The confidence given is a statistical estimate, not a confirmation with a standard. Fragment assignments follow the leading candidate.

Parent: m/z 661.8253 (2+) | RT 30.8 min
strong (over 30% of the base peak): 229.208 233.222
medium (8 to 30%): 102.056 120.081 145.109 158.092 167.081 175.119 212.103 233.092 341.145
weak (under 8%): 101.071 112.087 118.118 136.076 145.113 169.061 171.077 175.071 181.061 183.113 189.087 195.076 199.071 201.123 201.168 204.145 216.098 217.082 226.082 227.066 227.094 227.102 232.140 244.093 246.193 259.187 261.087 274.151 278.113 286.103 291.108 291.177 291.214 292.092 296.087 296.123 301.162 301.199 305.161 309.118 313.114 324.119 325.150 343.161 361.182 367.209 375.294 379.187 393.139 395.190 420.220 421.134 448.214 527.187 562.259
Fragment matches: 175.12 -> y1 +R; 232.14 -> b1 +[+144.1021]-S; 448.21 -> b3 +SE; 562.26 -> b4 +N; 158.09 -> y1-NH3; 305.16 -> y2-NH3; 301.16 -> b2-H2O; 204.15 -> a1; 291.18 -> a2; 420.22 -> a3; 102.06 -> imm E; 112.09 -> imm R-NH3; 120.08 -> imm F; 145.11 -> whole tag
Match: [+144.1021]-SSENPNEVFR
Assignment confidence: probable
Modified residues: an iTRAQ 4-plex tag on the N-terminus | Elemental formula: C53[13C]3H87N16[15N]O20 | Precursor mass error: -1.8 ppm | Intensity explained: 20% | Backbone bonds with an ion: 4 of 9 | Source protein: Ubiquitin carboxyl-terminal hydrolase 5 (Usp5, P56399) | Location: 453-462 | Organism: Mus musculus | Residues whose order the peaks leave open: S2-E3, P5-F9

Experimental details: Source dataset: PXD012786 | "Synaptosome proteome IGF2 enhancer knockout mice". In terms of species, the sample is from Mus musculus. Striatal synaptosomes isolated by sucrose gradient, run briefly into SDS-PAGE, in-gel trypsin digestion, iTRAQ 4-plex labelling, high-pH reverse-phase fractionation (8 fractions), nano-LC-MS/MS on Q Exactive HF-X, data-dependent acquisition. Conditions of this sample: strain: 129S1 background; material: striatal synaptosomes; itraq channels: wild type and Igf2 enhancer knockout striatum pools. Digestion of the proteins employed trypsin.